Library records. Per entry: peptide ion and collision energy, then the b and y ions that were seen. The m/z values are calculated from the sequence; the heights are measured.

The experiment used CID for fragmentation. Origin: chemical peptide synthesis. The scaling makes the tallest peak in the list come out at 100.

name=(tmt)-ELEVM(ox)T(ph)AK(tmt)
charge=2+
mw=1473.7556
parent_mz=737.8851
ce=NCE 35
     mass    I(rel) Annotation
=============================
  359.213     15.00        b1
  376.276     30.00        y1
  447.313    100.00        y2
  472.297     13.00        b2
  601.339     28.00        b3
  628.327      5.00        y3
  700.408     26.00        b4
  775.362      4.00        y4
  847.443      9.00        b5
  874.431     10.00        y5
 1003.473      3.00        y6
 1028.457      3.00        b6
 1099.494      3.00        b7
 1116.557      7.00        y7
//

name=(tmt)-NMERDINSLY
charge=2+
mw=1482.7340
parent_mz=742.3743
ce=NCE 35
     mass    I(rel) Annotation
=============================
  295.165      2.00        y2
  344.213      5.00        b1
  382.197      1.00        y3
  438.216     32.01      b5^2
  475.254      4.00        b2
  494.758      4.00      b6^2
  551.779     18.01      b7^2
  570.771      1.00      y9^2
  595.295     34.01      b8^2
  604.296     15.00        b3
  609.324      4.00        y5
  651.837    100.00      b9^2
  724.351     23.00        y6
  760.397      3.00        b4
  875.424     14.00        b5
  880.452     11.00        y7
  988.508      3.00        b6
 1009.495      4.00        y8
 1102.551      4.00        b7
 1140.535      8.00        y9
 1189.583      4.00        b8
 1302.667      2.00        b9
//

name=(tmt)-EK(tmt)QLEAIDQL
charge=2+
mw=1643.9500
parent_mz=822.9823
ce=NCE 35
     mass    I(rel) Annotation
=============================
  359.213      2.00        b1
  543.832     26.00      b5^2
  579.350     37.99      b6^2
  635.892     23.00      b7^2
  693.406    100.00      b8^2
  716.471      2.00        b2
  757.435     62.99      b9^2
  844.529      2.00        b3
  929.494      1.00        y8
  957.613      3.00        b4
 1086.656      6.00        b5
 1157.693      5.00        b6
 1270.777      6.00        b7
 1286.752      2.00        y9
 1385.804      4.00        b8
//

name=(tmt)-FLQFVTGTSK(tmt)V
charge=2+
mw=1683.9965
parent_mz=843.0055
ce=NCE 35
     mass    I(rel) Annotation
=============================
  377.239     29.00        b1
  475.344      6.00        y2
  490.323     26.00        b2
  562.376     17.00        y3
  598.348      2.00      y9^2
  618.381     52.00        b3
  663.424     16.00        y4
  720.445     41.99        y5
  765.450     54.98        b4
  784.466     54.00     b10^2
  821.493    100.00        y6
  864.518     40.99        b5
  920.561     41.99        y7
  965.566     31.01        b6
 1022.587      7.00        b7
 1067.630     50.98        y8
 1123.635     12.00        b8
 1195.688     38.99        y9
 1210.667      6.00        b9
 1308.772     36.01       y10
//

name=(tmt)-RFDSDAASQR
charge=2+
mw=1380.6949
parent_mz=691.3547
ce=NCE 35
     mass    I(rel) Annotation
=============================
  303.178      1.00        y2
  386.271      7.00        b1
  390.210      2.00        y3
  425.716      6.00      b5^2
  461.247      3.00        y4
  496.754      3.00      b7^2
  532.284    100.00        y5
  533.340     18.01        b2
  540.270      1.00      b8^2
  604.299     10.00      b9^2
  647.311     10.00        y6
  648.367     52.98        b3
  734.343     47.00        y7
  735.399     12.00        b4
  849.370      9.00        y8
  850.426     81.01        b5
  921.463      2.00        b6
  992.500      3.00        b7
  996.438     12.00        y9
 1079.532      2.00        b8
 1207.590      8.00        b9
//

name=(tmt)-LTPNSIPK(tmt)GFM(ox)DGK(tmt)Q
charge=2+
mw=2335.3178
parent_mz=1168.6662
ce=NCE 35
     mass    I(rel) Annotation
=============================
  343.254      6.00        b1
  444.302     24.00        b2
  504.334      2.00        y2
  561.356    100.00        y3
  655.398      9.00        b4
  676.383      5.00        y4
  741.413     17.00      y9^2
  742.430     40.99        b5
  757.461      1.00     b10^2
  797.955      1.00     y10^2
  823.418      5.00        y5
  830.978      2.00     b11^2
  841.471      3.00     y11^2
  855.514     81.98        b6
  888.492     35.01     b12^2
  898.492      2.00     y12^2
  917.003      3.00     b13^2
  947.019     30.00     y13^2
  952.567      2.00        b7
  970.487      4.00        y6
  997.543     28.00     y14^2
 1027.508     14.00        y7
 1095.632     70.02     b14^2
 1309.824     17.00        b8
 1366.846      4.00        b9
 1384.766      2.00        y8
 1481.819     73.00        y9
 1513.914      7.00       b10
 1594.903      6.00       y10
 1660.950      3.00       b11
 1681.935      4.00       y11
 1775.977     41.99       b12
 1832.998      1.00       b13
 1893.030     12.00       y13
 1994.078      5.00       y14
//

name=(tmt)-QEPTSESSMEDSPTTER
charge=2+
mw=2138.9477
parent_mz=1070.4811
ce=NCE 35
     mass    I(rel) Annotation
=============================
  358.229      8.00        b1
  487.271     26.00        b2
  584.324      2.00        b3
  603.310      7.00        y5
  685.372      3.00        b4
  690.342    100.00        y6
  772.404      3.00        b5
  805.369     10.00        y7
  827.349      2.00     y15^2
  901.446     11.00        b6
  934.411      4.00        y8
  988.478      7.00        b7
 1075.510      1.00        b8
 1152.484      5.00       y10
 1206.551      4.00        b9
 1239.516     10.00       y11
 1335.594      9.00       b10
 1368.558      3.00       y12
 1450.620     75.98       b11
 1455.590      2.00       y13
 1537.653      7.00       b12
 1556.638      2.00       y14
 1653.691     34.01       y15
 1782.733      5.00       y16
 1965.843      5.00       b16
//

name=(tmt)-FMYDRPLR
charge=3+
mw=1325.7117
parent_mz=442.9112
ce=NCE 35
     mass    I(rel) Annotation
=============================
  175.119     18.99        y1
  193.132      5.00      y3^2
  271.182    100.00      y4^2
  288.203      5.00        y2
  328.696      3.00      y5^2
  377.239     24.00        b1
  385.256     52.98        y3
  410.227     10.00      y6^2
  471.739     26.00      b5^2
  475.747      7.00      y7^2
  508.279     39.99        b2
  520.265      5.00      b6^2
  541.357      8.00        y4
  576.807     45.00      b7^2
  656.384      1.00        y5
  671.342     13.00        b3
  786.369     46.00        b4
//

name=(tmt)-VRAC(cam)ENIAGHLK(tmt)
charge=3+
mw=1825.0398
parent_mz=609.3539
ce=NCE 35
     mass    I(rel) Annotation
=============================
  188.642      1.00      y1^2
  243.174      2.00      b2^2
  278.692      2.00      b3^2
  313.713     24.00      y3^2
  329.239      3.00        b1
  342.224     21.00      y4^2
  358.707      1.00      b4^2
  376.276     85.99        y1
  377.742     27.00      y5^2
  423.229     17.00      b5^2
  434.284      5.00      y6^2
  480.250     35.01      b6^2
  485.340      4.00        b2
  489.360     98.00        y2
  491.306     13.00      y7^2
  536.792     68.02      b7^2
  555.827      3.00      y8^2
  556.377     13.00        b3
  572.311     64.99      b8^2
  600.821     54.98      b9^2
  626.419     22.00        y3
  669.351    100.00     b10^2
  671.361      7.00     y10^2
  683.440     68.02        y4
  716.407      3.00        b4
  725.893     50.98     b11^2
  749.411      5.00     y11^2
  754.477     37.99        y5
  845.450      9.00        b5
  867.561      4.00        y6
  959.493     10.00        b6
  981.604      7.00        y7
 1072.577     12.00        b7
 1143.614     16.00        b8
 1200.636     23.00        b9
//

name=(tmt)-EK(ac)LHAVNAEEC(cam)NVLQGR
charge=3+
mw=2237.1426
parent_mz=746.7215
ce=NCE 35
     mass    I(rel) Annotation
=============================
  232.140     10.00        y2
  321.705      2.00      b3^2
  343.701      4.00      y6^2
  359.213      5.00        b1
  360.199     20.00        y3
  390.234     58.98      b4^2
  425.753     75.00      b5^2
  473.283     46.00        y4
  475.287     50.98      b6^2
  488.237      5.00      y8^2
  529.318     17.00        b2
  532.309    100.00      b7^2
  552.759      3.00      y9^2
  567.827     77.00      b8^2
  572.352     11.00        y5
  588.277      2.00     y10^2
  632.348     56.01      b9^2
  642.402     31.01        b3
  686.394     18.01        y6
  694.833      6.00     y12^2
  696.870     54.98     b10^2
  730.352     11.00     y13^2
  776.885     10.00     b11^2
  779.461     15.00        b4
  833.906     27.00     b12^2
  846.425     30.00        y7
  850.498      9.00        b5
  855.423      3.00     y15^2
  883.441     50.98     b13^2
  939.983     31.01     b14^2
  949.567     14.00        b6
  975.468     33.01        y8
 1032.523      3.00     b16^2
 1063.610      2.00        b7
 1104.510     21.00        y9
 1134.647      2.00        b8
 1175.547      9.00       y10
 1263.689      1.00        b9
 1289.590     17.00       y11
 1388.659      3.00       y12
 1392.732      3.00       b10
//

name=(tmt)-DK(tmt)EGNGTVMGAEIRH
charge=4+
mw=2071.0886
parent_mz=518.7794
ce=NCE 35
     mass    I(rel) Annotation
=============================
  156.077      2.67        y1
  312.178      2.67        y2
  313.174      4.00      y5^2
  341.685      6.67      y6^2
  351.731      1.33      b2^2
  407.205     10.67      y7^2
  414.540      8.00     y12^3
  416.252      2.67      b3^2
  425.262      8.00        y3
  444.763      1.33      b4^2
  456.740      4.00      y8^2
  457.554      1.33     y13^3
  501.785      5.33      b5^2
  507.263      5.33      y9^2
  530.295      6.67      b6^2
  554.305     10.67        y4
  576.640      1.33     y14^3
  580.819     41.33      b7^2
  621.306     10.67     y12^2
  625.342      8.00        y5
  630.353    100.00      b8^2
  639.680     62.65     b14^3
  682.363     34.67        y6
  685.828      2.67     y13^2
  695.874     16.00      b9^2
  724.384     14.66     b10^2
  759.903      5.33     b11^2
  813.404     12.00        y7
  824.424      4.00     b12^2
//

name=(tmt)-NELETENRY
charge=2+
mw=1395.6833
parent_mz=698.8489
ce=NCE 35
     mass    I(rel) Annotation
=============================
  338.182      2.00        y2
  344.213     14.00        b1
  452.225     98.00        y3
  462.725      2.00      y7^2
  473.256     48.00        b2
  527.246      2.00      y8^2
  581.268     10.00        y4
  586.340     36.01        b3
  608.312     89.01      b8^2
  682.315     68.99        y5
  715.382     77.98        b4
  811.358     13.00        y6
  816.430     24.00        b5
  924.442     43.99        y7
  945.473    100.00        b6
 1053.485     13.00        y8
 1059.516     13.00        b7
//

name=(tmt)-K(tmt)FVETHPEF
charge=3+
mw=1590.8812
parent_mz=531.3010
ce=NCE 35
     mass    I(rel) Annotation
=============================
  295.129      1.23        y2
  367.752      1.23      b2^2
  392.182     49.37        y3
  417.286      3.70      b3^2
  481.807     30.86      b4^2
  532.331      1.23      b5^2
  587.428     29.63        b1
  600.861    100.00      b6^2
  630.288      4.94        y5
  713.908      1.23      b8^2
 1063.655      4.94        b5
//